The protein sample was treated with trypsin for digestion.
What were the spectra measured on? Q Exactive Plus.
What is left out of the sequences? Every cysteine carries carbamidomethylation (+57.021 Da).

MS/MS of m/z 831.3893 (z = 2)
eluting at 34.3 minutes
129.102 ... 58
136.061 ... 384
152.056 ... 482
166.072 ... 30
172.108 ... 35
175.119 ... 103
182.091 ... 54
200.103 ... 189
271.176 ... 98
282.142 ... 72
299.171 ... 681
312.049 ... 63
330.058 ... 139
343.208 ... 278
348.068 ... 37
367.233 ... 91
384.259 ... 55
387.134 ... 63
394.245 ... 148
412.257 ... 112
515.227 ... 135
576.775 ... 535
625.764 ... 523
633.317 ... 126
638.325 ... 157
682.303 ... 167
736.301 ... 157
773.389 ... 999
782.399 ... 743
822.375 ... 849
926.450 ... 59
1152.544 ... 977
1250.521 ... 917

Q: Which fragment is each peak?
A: 175.12 = y1 +R, 343.21 = y3 +PA, 736.30 = y6 +PES[+79.9663], 1250.52 = y10, 625.76 = y10^2, 682.30 = y11^2 +I, 200.10 = b2 +QA, 299.17 = b3 +V, 412.26 = b4 +I, 638.33 = y6-H3PO4, 926.45 = y8-H3PO4, 1152.54 = y10-H3PO4, 576.78 = y10-H3PO4^2, 633.32 = y11-H3PO4^2, 182.09 = b2-H2O, 282.14 = b3-NH3, 394.25 = b4-H2O, 172.11 = a2, 271.18 = a3, 384.26 = a4, 782.40 = precursor-H3PO4^2, 822.38 = precursor-H2O^2, 387.13 = int PEC, 515.23 = int PECK

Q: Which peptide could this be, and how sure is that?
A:
  QAVIPECKPES[+79.9663]PAR 99%